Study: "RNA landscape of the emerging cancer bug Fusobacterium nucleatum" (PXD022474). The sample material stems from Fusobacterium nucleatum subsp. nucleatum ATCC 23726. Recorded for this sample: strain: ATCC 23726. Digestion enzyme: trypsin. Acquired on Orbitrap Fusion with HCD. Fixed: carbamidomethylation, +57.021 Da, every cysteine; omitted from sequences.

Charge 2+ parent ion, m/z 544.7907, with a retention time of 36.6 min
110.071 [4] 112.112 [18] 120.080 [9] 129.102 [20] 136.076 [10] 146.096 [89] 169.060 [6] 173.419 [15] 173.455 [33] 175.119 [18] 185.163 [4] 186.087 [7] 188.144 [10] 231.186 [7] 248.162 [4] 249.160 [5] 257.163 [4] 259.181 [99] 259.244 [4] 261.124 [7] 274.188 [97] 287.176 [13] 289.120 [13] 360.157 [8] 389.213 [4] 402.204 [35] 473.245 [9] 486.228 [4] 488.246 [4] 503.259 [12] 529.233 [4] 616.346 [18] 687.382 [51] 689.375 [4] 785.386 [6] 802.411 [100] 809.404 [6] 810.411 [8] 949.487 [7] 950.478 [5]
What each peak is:
175.119: y1 +R
274.188: y2 +V
389.213: y3 +D
503.259: y4 +N
616.346: y5 +L
687.382: y6 +A
802.411: y7 +D
949.487: y8 +F
287.176: b2 +(+26.02)-IF
402.204: b3 +D
473.245: b4 +A
257.163: y2-NH3
486.228: y4-NH3
785.386: y7-NH3
112.112: a1
259.181: a2
120.080: F immonium
Top hit: (+26.02)-IFDALNDVR (strong, 85%)
Mods: an acetaldehyde adduct on the N-terminus | Calculated monoisotopic mass: 1087.5662 Da | Intensity explained: 65% | Cleavages seen: 8 of 8 | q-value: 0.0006 | From protein: HMGL-like protein (oadA, D5RB19) | Precursor neutral mass: 1087.567 Da